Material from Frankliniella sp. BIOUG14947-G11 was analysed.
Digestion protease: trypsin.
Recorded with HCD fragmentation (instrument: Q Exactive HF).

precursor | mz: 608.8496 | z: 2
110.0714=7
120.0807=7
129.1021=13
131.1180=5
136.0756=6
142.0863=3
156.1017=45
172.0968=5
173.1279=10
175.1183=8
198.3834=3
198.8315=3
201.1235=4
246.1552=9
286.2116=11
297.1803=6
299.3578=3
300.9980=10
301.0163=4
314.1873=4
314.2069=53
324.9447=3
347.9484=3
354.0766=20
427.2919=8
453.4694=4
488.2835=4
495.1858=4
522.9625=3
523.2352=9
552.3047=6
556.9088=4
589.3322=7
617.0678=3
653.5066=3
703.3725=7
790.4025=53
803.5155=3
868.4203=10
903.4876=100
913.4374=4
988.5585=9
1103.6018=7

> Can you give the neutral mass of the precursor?
In daltons, 1215.685, from (m/z − 1.00728) × 2.

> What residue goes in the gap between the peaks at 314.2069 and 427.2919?
Observed difference: 113.0850. Matching residue: leucine or isoleucine (L/I). Residue mass: 113.0841.

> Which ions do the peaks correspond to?
173.13 (int IS-CO), 175.12 (y(1)), 201.12 (int IS), 246.16 (y(2)), 286.21 (a(2)), 297.18 (b(2)-NH3), 314.21 (b(2)), 427.29 (b(3)), 488.28 (y(4)), 552.30 (y(9) 2+), 589.33 (y(5)), 703.37 (y(6)), 790.40 (y(7)), 903.49 (y(8)), 1103.60 (y(9))

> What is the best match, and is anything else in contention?
1. IK[Lactyl]ISNTLEAR, 90%

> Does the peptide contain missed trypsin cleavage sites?
No site was missed.

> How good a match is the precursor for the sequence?
The computed m/z is 608.8484; the error is therefore +1.9 ppm.